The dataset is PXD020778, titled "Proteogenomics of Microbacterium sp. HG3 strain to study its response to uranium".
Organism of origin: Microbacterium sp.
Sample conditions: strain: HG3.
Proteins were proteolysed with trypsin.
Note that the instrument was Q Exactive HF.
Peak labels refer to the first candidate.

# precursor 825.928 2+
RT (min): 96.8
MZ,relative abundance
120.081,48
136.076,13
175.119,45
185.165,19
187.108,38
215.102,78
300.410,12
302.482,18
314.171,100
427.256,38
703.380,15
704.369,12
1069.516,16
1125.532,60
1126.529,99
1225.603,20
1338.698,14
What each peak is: 175.12 -> y1 +R, 703.38 -> y7, 1125.53 -> y11, 215.10 -> b2 +DV, 314.17 -> b3 +V, 427.26 -> b4 +L, 187.11 -> a2, 120.08 -> F immonium
Leading candidate: DVVLVGFSMGTGELAR, probability 0.90
Modifications: none | Matched intensity: 65% | Observed mass: 1649.841 Da